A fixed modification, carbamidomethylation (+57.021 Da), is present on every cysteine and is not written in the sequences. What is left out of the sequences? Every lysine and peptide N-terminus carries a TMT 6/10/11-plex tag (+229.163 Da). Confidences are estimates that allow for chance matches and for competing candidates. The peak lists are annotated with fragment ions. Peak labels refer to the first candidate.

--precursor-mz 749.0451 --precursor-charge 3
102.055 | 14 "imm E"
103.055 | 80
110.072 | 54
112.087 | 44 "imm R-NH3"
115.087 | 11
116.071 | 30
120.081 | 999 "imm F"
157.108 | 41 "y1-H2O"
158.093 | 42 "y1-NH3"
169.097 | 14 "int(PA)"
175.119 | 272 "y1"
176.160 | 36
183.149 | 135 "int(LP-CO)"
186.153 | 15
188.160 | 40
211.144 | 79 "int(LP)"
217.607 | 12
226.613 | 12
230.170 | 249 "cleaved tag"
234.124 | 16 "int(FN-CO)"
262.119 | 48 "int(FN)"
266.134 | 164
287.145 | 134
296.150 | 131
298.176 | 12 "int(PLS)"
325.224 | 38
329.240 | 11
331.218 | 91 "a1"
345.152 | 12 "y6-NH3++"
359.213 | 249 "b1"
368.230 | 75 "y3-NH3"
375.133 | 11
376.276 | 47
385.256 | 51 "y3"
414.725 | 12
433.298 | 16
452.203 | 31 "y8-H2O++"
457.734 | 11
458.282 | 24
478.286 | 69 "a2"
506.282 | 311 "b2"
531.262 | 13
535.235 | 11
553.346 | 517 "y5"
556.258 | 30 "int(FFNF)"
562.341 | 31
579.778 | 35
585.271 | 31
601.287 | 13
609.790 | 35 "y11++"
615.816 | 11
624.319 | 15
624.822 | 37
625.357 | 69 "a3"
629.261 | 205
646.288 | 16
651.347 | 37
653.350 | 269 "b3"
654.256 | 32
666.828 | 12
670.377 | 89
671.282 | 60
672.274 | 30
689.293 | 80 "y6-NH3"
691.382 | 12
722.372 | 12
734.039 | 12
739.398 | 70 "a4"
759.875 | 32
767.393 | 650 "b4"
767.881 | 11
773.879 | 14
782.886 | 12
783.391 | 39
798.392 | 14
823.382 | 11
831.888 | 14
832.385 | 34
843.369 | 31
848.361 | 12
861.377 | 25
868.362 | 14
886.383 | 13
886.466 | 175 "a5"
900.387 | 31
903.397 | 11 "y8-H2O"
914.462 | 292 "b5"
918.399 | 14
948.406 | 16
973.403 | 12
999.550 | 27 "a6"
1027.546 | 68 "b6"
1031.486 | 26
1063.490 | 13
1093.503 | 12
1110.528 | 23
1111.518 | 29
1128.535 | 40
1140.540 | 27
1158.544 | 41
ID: EFFNFLPLSSQDPAPIR with a calcium ion in place of two protons (+37.947 Da) (unlocalised), probability 90%
Protein: Propionyl-CoA carboxylase beta chain, mitochondrial (Pccb, Q99MN9); Residues: 275-291; Organism: Mus musculus; Observed mass: 2244.113 Da

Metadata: The sample derives from Mus musculus. Experimental condition: strain: C57BL/6 background; material: tibialis anterior muscle; health: mixed: healthy and Duchenne muscular dystrophy models; time: 80 weeks of age; multiplexed genotypes: wild type, mdx, mdx52 (3 mice each); fraction: IEF fraction 32. Digested with trypsin. The fragmentation method was HCD, and the measurements were made on Q Exactive.